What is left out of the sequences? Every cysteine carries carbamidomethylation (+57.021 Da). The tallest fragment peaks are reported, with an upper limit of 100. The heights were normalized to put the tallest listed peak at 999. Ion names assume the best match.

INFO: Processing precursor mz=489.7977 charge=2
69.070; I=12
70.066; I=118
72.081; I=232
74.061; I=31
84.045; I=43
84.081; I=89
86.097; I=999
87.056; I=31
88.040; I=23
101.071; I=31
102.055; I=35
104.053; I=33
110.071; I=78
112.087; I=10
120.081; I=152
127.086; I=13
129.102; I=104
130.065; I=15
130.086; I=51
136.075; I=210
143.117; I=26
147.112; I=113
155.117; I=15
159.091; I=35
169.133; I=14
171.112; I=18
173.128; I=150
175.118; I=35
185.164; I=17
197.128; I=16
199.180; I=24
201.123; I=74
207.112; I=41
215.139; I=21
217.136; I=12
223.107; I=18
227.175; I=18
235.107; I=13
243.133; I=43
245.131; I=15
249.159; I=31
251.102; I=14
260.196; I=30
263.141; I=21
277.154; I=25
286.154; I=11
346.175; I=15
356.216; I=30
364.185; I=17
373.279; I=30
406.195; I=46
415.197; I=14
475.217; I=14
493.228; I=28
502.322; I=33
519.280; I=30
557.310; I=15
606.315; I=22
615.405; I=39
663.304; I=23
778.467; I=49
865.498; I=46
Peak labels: 147.112 y1 +K, 260.196 y2 +I, 373.279 y3 +L, 502.322 y4 +E, 615.405 y5 +L, 778.467 y6 +Y, 865.498 y7 +S, 201.123 b2 +LS, 364.185 b3 +Y, 606.315 b5 +LE, 129.102 y1-H2O, 130.086 y1-NH3, 346.175 b3-H2O, 173.128 a2, 199.180 LI-CO internal, 215.139 LE-CO internal, 223.107 SY-CO internal, 227.175 LI internal, 243.133 LE internal, 249.159 YL-CO internal, 251.102 SY internal, 277.154 YL internal, 356.216 LEL internal, 406.195 YLE internal, 493.228 SYLE internal, 519.280 YLEL internal, 84.045 immonium E-H2O, 84.081 immonium K-NH3, 86.097 immonium L/I, 102.055 immonium E, 136.075 immonium Y
Peptide call: LSYLELIK
Match probability: 99%
Also possible: none in contention
Modifications: none; Chemical formula: C47H79N9O13; Monoisotopic mass: 977.5797 Da; Intensity explained: 69%; Bonds covered: 7 of 7; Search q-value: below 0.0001; Protein match: Epiplakin 1 (EPPK1, A0A671YTV5); Position in protein: 1075-1082; Measured neutral mass: 977.581 Da; Residues whose order the peaks leave open: none

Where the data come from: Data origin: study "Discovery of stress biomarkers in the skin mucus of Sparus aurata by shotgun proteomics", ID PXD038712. Sample species: Sparus aurata. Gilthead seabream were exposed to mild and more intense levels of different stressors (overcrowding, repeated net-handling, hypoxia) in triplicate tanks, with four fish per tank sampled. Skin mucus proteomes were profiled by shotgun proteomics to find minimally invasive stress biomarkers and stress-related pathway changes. The sample: material: skin mucus; treatment: hypoxia. The enzyme used for digestion was trypsin. Spectra were acquired on Q Exactive.